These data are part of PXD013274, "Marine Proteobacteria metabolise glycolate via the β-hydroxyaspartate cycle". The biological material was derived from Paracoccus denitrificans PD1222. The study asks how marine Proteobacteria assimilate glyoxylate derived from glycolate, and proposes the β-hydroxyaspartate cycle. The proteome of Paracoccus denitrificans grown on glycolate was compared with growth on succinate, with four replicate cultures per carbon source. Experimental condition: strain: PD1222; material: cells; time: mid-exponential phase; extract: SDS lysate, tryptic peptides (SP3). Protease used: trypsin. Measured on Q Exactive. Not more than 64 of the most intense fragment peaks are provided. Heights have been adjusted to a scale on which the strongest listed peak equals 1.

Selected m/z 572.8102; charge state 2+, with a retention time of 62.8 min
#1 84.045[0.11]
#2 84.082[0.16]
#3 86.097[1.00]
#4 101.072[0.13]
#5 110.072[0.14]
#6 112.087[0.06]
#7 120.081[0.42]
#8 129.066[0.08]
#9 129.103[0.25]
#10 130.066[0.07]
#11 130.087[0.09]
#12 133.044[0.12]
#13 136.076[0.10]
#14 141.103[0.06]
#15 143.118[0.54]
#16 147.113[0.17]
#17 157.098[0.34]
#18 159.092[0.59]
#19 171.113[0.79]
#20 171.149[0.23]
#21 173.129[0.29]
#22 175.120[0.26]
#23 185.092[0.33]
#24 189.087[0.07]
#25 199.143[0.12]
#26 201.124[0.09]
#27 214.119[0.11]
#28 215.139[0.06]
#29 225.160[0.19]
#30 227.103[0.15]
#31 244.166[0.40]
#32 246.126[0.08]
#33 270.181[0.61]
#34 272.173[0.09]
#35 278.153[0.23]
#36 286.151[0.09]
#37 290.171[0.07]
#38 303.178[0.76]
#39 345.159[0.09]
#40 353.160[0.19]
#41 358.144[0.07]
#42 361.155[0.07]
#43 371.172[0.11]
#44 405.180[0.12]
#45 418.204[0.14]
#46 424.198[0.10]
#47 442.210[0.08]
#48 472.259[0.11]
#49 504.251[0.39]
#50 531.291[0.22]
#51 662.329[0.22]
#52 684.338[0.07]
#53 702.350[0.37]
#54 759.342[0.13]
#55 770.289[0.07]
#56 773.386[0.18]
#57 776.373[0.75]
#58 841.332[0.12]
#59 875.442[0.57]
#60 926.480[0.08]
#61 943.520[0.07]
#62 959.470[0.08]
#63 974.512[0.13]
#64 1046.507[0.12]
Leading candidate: GLVVNMIDQR, 99%
PTMs: none
Molecular formula: C48H85N15O15S
Cleavages seen: 8 of 9
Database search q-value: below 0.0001
Protein: Short-chain dehydrogenase/reductase SDR (Pden_2311, A1B4F8)
Taxon: Paracoccus denitrificans
Order taken from the database: G1-L2
Marked peaks: imm. L/I 86.097, b2 171.113, y2 303.178, y6 776.373, b3 270.181, y7 875.442, a2 143.118, y1 175.120, int(VV-CO) 171.149, y4 531.291, y5 662.329, y3 418.204, imm. Q 101.072, y8 974.512, y6-NH3 759.342, int(VV) 199.143, int(VN) 214.119, imm. Q-NH3 84.045, y2-NH3 286.151, int(VNM) 345.159, imm. R-NH3 112.087